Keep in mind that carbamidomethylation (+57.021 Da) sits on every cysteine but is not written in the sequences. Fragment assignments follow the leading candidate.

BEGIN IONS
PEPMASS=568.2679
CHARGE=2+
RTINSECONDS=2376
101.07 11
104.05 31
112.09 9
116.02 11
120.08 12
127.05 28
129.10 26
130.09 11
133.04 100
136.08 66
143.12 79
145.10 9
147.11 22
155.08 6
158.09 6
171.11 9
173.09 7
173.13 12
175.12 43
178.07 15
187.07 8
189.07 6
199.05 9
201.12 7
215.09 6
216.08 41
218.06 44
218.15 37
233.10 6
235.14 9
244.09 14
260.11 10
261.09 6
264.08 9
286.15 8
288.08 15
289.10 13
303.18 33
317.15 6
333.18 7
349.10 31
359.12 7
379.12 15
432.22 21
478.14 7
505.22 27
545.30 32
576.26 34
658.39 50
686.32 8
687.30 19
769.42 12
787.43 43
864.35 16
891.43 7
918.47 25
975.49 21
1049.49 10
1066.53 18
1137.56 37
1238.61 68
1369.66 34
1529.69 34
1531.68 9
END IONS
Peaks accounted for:
101.07: Q immonium
104.05: M immonium
112.09: R-NH3 immonium
133.04: a1
158.09: y1-NH3
175.12: y1
218.06: b2
286.15: y2-NH3
303.18: y2
349.10: b3
432.22: y3
478.14: b4
545.30: y4
658.39: y5
769.42: y6-H2O
787.43: y6
918.47: y7
975.49: y8
ID: CGMELIEQR (99%)
Modified residues: only the fixed ones | Elemental formula: C45H78N14O16S2 | Mass error: +4.5 ppm | Matched intensity: 38% | Cleavages seen: 8 of 8 | Source protein: Conjugal transfer protein (HMPREF9195_01174, A0AA87NQM9) | Protein positions: 222-230 | Residues whose order the peaks leave open: none

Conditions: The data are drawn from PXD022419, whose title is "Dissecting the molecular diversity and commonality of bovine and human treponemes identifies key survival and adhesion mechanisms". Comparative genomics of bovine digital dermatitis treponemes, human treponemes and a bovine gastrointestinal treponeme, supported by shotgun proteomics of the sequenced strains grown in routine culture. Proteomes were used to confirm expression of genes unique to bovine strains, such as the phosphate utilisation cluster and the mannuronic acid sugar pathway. Sample details: material: cell pellet. Digestion protease: trypsin. For these measurements the instrument was Q Exactive.